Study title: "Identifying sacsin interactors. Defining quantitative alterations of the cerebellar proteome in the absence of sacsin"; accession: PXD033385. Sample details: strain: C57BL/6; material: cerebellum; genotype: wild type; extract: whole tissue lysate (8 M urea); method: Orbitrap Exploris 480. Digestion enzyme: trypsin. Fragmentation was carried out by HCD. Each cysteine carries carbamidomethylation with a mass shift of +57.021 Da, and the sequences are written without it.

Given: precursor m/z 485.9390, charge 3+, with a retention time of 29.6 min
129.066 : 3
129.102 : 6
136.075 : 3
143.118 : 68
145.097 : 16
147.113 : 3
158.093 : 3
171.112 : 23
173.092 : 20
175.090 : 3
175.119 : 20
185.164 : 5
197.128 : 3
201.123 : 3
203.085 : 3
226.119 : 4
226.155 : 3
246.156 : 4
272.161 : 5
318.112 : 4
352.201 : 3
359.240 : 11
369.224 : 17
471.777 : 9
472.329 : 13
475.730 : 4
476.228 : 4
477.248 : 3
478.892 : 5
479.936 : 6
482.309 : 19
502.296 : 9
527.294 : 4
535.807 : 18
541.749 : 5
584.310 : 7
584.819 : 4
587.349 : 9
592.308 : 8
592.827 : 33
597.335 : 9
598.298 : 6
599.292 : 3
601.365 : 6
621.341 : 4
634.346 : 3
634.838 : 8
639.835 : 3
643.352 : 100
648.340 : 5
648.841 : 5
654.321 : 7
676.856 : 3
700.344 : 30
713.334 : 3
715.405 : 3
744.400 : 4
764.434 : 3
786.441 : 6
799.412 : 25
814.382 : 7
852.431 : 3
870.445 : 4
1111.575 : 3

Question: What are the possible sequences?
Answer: GLTNQRAQDILAR
Conf.: 0.99

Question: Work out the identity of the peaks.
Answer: 143.118: a2, 158.093: y1-NH3, 171.112: b2, 175.119: y1, 246.156: y2, 272.161: b3, 359.240: y3, 471.777: y8^2, 479.936: precursor-H2O^3, 527.294: y9-NH3^2, 535.807: y9^2, 584.310: y10-NH3^2, 587.349: y5, 592.827: y10^2, 634.346: y11-H2O^2, 634.838: y11-NH3^2, 643.352: y11^2, 715.405: y6, 786.441: y7, 852.431: b8-NH3
Another precursor seems to contribute: KPPPDGPYVEVVR (3+), giving 226.155: b2, 502.296: y4, 592.308: b6, 601.365: y5, 764.434: y6